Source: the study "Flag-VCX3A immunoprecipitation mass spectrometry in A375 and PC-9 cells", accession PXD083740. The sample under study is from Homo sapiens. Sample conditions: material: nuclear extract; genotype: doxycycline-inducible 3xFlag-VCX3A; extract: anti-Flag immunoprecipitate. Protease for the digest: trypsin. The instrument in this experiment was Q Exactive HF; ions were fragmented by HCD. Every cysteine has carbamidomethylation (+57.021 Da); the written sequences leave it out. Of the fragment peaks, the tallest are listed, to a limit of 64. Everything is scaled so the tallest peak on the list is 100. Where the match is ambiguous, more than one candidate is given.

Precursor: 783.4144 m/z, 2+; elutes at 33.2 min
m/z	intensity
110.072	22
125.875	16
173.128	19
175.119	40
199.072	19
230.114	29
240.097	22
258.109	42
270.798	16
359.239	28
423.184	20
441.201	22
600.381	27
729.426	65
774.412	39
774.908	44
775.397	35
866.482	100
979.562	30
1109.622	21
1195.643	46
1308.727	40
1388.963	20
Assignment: QELSELHEQLLAR [0.90]
Mods: none
Molecular formula: C67H112N20O23
Bonds covered: 8 of 12
Source protein: Pericentrin (PCNT, O95613)
Organism: Homo sapiens
Order taken from the database: Q1-E2, S4-E5, Q9-L10, L11-A12
Interpreted peaks:
* 866.482 = y7
* 729.426 = y6
* 1195.643 = y10
* 774.908 = prec-NH3++
* 258.109 = b2
* 175.119 = y1
* 1308.727 = y11
* 774.412 = prec-H2O++
* 979.562 = y8
* 230.114 = a2
* 359.239 = y3
* 600.381 = y5
* 110.072 = immonium H
* 240.097 = b2-H2O
* 441.201 = b4-NH3